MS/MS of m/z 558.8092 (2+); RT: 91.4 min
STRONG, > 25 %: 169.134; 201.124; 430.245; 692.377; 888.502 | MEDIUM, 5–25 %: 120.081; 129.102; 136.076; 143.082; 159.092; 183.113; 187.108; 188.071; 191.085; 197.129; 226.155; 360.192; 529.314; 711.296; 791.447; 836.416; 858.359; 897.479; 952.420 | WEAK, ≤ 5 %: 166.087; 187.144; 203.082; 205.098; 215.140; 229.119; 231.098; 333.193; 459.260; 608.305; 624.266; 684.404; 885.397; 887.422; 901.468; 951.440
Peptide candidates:
1. EVPVYVPKW (prob. 0.99)
Mods: none
Precursor error: +2.1 ppm
Share of listed intensity explained: 66%
Backbone bonds with an ion: 7 of 8
Protein's organism: Homo sapiens
Observed mass: 1115.604 Da
Order not shown by the fragments: E1-V2
Explained peaks: y_1 +W at 205.098; y_2 +K at 333.193; y_3 +P at 430.245; y_4 +V at 529.314; y_5 +Y at 692.377; y_6 +V at 791.447; y_7 +P at 888.502; b_2 +EV at 229.119; a_2 at 201.124; internal VP-CO at 169.134; internal VP at 197.129; internal PK at 226.155; internal PVY at 360.192; internal VPVY at 459.260; internal PVYVPK at 684.404; imm. Y at 136.076; imm. W at 159.092

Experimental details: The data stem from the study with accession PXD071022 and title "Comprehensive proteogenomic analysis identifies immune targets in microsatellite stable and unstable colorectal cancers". Source organism: Homo sapiens. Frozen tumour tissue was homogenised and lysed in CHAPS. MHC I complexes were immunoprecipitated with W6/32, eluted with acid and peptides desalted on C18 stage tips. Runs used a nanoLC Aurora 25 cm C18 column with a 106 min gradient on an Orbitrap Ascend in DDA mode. Sample details: material: primary tumor tissue (large intestine); clinical group: colorectal adenocarcinoma; extract: HLA class I peptides (W6/32 immunoprecipitation). A protease was not used on the sample before the peptides were measured. Acquired on Orbitrap Ascend.